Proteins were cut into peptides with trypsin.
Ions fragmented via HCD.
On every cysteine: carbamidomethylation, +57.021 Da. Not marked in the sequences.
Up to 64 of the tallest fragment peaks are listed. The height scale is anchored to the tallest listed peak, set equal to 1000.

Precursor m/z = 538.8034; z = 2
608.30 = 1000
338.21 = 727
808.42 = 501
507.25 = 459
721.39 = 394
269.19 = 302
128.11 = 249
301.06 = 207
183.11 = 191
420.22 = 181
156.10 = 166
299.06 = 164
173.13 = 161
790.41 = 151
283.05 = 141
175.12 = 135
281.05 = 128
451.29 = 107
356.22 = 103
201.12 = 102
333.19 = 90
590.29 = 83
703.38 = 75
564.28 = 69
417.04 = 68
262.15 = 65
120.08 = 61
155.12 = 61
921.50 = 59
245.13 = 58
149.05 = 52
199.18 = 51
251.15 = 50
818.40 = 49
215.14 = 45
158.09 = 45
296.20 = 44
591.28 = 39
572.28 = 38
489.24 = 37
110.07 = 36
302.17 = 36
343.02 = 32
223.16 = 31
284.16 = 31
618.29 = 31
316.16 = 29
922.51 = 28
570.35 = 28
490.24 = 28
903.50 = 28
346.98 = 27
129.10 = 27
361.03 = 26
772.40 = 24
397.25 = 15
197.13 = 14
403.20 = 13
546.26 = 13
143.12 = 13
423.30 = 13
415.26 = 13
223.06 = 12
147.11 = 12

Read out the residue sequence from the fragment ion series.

For precursor m/z 538.8034 and charge 2+: neutral mass 1075.592 Da.

y ions in order from the C-terminus, measured from water plus a proton (19.018):
y1 175.12: +156.10 = R
y2 262.15: +87.03 = S
y3 333.19: +71.04 = A
y4 420.22: +87.03 = S
y5 507.25: +87.03 = S
y6 608.30: +101.05 = T
y7 721.39: +113.09 = L/I
y8 808.42: +87.03 = S
y9 921.50: +113.08 = L/I
Remaining mass between the last y ion and MH+: 155.10 = L/I with the terminal +42.01

b series, N-terminal residue first, counted from a proton (1.007):
b1 156.10: +155.09 = L/I with the terminal +42.01
b2 269.19: +113.09 = L/I
b3 356.22: +87.03 = S
b5 570.35: +214.13 = possibly L/I + T

The peptide comes out as (+42.01)-ILSLTSSASR, calculated mass 1075.587 Da. Note that the steps do not separate L from I.

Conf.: near certain, 99%
Annotated peaks: 175.12 y1; 262.15 y2; 333.19 y3; 420.22 y4; 507.25 y5; 608.30 y6; 721.39 y7; 808.42 y8; 921.50 y9; 156.10 b1; 269.19 b2; 356.22 b3; 570.35 b5; 158.09 y1-NH3; 245.13 y2-NH3; 316.16 y3-NH3; 403.20 y4-NH3; 489.24 y5-H2O; 590.29 y6-H2O; 703.38 y7-H2O; 790.41 y8-H2O; 903.50 y9-H2O; 338.21 b3-H2O; 451.29 b4-H2O; 128.11 a1; 173.13 LS-CO internal; 183.11 LS-H2O internal; 197.13 LT-H2O internal; 201.12 LS internal; 215.14 LT internal; 284.16 SLT-H2O internal; 302.17 SLT internal; 415.26 LSLT internal